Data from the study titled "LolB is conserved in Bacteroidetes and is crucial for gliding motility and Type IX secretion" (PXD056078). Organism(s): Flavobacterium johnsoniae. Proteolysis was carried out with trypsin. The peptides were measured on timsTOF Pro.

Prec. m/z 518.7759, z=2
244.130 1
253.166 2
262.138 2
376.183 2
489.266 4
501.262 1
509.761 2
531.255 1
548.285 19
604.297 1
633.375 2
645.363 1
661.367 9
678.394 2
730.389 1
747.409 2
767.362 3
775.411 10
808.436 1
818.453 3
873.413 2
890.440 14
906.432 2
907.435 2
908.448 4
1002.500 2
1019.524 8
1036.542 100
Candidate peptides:
- LRYDLNDK [99%]
PTMs: none
Theoretical neutral mass: 1035.5349 Da
Precursor mass error: +2.3 ppm
Explained intensity: 87%
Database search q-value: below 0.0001
Organism: Flavobacterium johnsoniae
Measured neutral mass: 1035.537 Da
Order not shown by the fragments: L1-R2
Annotation: 1036.542 = precursor | 548.285 = b(4) | 890.440 = b(7) | 775.411 = b(6) | 661.367 = b(5) | 489.266 = y(4) | 767.362 = y(6) | 873.413 = b(7)-NH3 | 253.166 = b(2)-NH3 | 376.183 = y(3) | 262.138 = y(2) | 907.435 = y(7)-NH3 M+1 | 906.432 = y(7)-NH3 | 633.375 = a(5) | 531.255 = b(4)-NH3 | 604.297 = y(5) | 244.130 = y(2)-H2O